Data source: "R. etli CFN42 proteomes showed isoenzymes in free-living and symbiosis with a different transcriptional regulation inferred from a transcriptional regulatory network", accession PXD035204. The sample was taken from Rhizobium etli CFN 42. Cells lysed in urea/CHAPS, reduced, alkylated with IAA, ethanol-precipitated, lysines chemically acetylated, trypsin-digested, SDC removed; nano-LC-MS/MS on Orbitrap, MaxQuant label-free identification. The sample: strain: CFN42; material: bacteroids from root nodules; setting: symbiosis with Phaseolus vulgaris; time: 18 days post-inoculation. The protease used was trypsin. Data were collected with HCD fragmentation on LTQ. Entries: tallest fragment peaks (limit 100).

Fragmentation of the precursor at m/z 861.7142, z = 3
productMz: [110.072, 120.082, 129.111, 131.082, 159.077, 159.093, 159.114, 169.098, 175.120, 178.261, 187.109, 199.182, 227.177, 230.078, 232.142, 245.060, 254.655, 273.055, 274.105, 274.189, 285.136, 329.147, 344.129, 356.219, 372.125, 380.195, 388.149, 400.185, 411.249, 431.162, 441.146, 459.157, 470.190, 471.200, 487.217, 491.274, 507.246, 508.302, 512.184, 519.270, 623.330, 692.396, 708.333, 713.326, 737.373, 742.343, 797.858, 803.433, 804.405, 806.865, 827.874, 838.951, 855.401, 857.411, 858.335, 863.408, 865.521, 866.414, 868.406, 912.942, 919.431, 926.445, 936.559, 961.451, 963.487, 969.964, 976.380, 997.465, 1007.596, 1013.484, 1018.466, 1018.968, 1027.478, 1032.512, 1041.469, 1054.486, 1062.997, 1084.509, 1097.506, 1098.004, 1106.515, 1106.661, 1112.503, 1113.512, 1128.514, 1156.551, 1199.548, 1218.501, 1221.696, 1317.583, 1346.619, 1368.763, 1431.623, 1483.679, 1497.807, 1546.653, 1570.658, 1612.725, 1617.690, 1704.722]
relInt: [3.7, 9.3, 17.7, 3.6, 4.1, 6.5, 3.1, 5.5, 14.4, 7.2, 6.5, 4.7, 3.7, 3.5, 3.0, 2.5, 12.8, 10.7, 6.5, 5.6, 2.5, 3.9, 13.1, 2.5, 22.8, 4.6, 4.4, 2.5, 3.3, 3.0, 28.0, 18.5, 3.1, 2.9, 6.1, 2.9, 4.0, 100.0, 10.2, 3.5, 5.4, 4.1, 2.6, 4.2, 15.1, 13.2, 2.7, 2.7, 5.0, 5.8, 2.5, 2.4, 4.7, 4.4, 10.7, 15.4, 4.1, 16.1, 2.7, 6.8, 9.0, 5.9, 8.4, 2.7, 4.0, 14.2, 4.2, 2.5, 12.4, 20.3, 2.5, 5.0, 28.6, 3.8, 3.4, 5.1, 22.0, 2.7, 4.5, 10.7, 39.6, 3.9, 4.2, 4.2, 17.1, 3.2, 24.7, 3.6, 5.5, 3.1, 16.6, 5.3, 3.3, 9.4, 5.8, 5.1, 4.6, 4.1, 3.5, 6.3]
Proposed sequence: C[Pyro-carbamidomethyl]EVSADNVLEHFADFENDPHVR
Assignment confidence: favoured
Neutral mass: 2582.121 Da
Matched peaks: 175.120 y1 +R | 274.189 y2 +V | 411.249 y3 +H | 508.302 y4 +P | 254.655 y4²⁺ | 623.330 y5 +D | 737.373 y6 +N | 866.414 y7 +E | 1013.484 y8 +F | 507.246 y8²⁺ | 1128.514 y9 +D | 1199.548 y10 +A | 1346.619 y11 +F | 1483.679 y12 +H | 742.343 y12²⁺ | 1612.725 y13 +E | 806.865 y13²⁺ | 863.408 y14²⁺ +L | 912.942 y15²⁺ +V | 969.964 y16²⁺ +N | 1027.478 y17²⁺ +D | 1062.997 y18²⁺ +A | 1106.515 y19²⁺ +S | 273.055 b2 +C[Pyro-carbamidomethyl]E | 372.125 b3 +V | 459.157 b4 +S | 858.335 b8 | 1570.658 b14 | 491.274 y4-NH3 | 797.858 y13-H2O²⁺ | 961.451 y16-NH3²⁺ | 1018.466 y17-H2O²⁺ | 1018.968 y17-NH3²⁺ | 1054.486 y18-NH3²⁺ | 1097.506 y19-H2O²⁺ | 1098.004 y19-NH3²⁺ | 441.146 b4-H2O | 512.184 b5-H2O | 245.060 a2 | 344.129 a3 | 431.162 a4 | 131.082 internal-SA-CO | 159.077 internal-SA | 159.114 internal-VS-CO | 169.098 internal-VS-H2O | 187.109 internal-VS | 230.078 internal-DN | 274.105 internal-SAD | 285.136 internal-HF | 329.147 internal-DNV | 380.195 internal-LEH | 388.149 internal-SADN | 400.185 internal-ADNV | 471.200 internal-HFAD | 110.072 H immonium | 120.082 F immonium